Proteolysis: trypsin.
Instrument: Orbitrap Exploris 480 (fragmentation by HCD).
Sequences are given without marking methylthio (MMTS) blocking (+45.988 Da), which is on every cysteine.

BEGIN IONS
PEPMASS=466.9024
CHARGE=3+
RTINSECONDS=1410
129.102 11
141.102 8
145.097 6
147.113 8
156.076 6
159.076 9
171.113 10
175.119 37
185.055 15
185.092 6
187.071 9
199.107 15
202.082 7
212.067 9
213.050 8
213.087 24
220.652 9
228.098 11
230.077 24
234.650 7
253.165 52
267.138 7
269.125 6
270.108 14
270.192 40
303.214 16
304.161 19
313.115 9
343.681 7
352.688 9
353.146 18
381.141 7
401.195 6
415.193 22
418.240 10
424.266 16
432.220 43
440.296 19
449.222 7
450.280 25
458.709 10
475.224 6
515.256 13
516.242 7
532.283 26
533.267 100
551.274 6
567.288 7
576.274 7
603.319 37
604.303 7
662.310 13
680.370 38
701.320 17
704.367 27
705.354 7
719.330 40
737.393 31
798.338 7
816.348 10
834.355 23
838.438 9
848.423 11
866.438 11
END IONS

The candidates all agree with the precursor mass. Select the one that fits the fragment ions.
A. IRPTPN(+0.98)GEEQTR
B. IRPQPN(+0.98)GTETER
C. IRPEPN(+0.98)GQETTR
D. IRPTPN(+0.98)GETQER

Option D: IRPTPN(+0.98)GETQER. Matched ions (b and y): 11 for A, 3 for B, 2 for C and 13 for D.

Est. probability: 0.99
Interpreted peaks:
| m/z | ion |
|---|---|
| 533.267 | y4 |
| 253.165 | b2-NH3 |
| 432.220 | y3 |
| 719.330 | y6 |
| 270.192 | b2 |
| 680.370 | b6 |
| 175.119 | y1 |
| 737.393 | b7 |
| 450.280 | b4-H2O |
| 213.087 | PN(+0.98) internal |
| 834.355 | y7 |
| 415.193 | y3-NH3 |
| 304.161 | y2 |
| 701.320 | y6-H2O |
| 199.107 | PT internal |
| 270.108 | PN(+0.98)G internal |
| 515.256 | y4-H2O |
| 662.310 | y5 |
| 848.423 | b8-H2O |
| 866.438 | b8 |
| 171.113 | PT-CO internal |
| 816.348 | y7-H2O |
| 838.438 | a8 |
| 159.076 | GE-CO internal |
| 187.071 | GE internal |
| 267.138 | y4²⁺ |
| 516.242 | y4-NH3 |
| 234.650 | b4²⁺ |
| 185.092 | PN(+0.98)-CO internal |